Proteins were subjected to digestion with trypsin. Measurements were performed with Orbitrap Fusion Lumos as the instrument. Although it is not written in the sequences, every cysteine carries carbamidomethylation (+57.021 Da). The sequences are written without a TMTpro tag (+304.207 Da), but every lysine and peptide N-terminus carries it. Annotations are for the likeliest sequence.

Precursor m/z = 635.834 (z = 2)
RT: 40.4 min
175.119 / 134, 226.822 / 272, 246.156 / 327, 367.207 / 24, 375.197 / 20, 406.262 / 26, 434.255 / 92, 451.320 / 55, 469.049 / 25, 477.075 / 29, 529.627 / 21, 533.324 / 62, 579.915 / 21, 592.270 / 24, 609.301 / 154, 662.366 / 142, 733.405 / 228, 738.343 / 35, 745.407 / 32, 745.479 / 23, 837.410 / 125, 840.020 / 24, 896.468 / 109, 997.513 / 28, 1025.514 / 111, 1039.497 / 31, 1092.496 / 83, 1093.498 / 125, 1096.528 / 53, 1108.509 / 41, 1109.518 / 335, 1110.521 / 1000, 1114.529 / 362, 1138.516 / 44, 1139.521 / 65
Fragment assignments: y1 +R at 175.119; y2 +A at 246.156; y3 +E at 375.197; y5 +AY at 609.301; y6 +E at 738.343; y7 +V at 837.410; b1 +E at 434.255; b2 +V at 533.324; b3 +E at 662.366; b4 +A at 733.405; b5 +Y at 896.468; b6 +E at 1025.514; y5-NH3 at 592.270; a1 at 406.262; a6 at 997.513
Best match: EVEAYEAR 99%
Elemental formula: C49[13C]7H88N12[15N]2O19
Intensity explained: 38%
Bond coverage: 7 of 7
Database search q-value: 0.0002
Measured neutral mass: 1269.653 Da
Stretches of unproven order: none